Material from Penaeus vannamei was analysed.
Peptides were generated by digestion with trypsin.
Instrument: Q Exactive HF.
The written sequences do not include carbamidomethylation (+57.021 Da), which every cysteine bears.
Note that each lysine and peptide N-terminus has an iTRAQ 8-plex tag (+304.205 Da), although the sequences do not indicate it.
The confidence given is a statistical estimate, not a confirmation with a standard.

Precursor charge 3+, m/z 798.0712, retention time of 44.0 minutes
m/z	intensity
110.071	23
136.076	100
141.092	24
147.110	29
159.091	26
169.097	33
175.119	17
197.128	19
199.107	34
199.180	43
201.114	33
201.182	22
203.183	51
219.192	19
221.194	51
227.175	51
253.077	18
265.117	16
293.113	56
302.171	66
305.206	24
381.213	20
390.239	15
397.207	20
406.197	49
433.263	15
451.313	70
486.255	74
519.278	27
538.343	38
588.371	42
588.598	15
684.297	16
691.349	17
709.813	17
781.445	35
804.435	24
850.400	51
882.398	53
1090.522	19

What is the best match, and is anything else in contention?
#1 QEELDGNLNYMGWSK, almost certain

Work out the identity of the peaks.
136.076 -> Imm-Y, 159.091 -> Imm-W, 433.263 -> b1, 451.313 -> y1, 538.343 -> y2, 691.349 -> b3, 781.445 -> y4, 804.435 -> b4, 1090.522 -> b7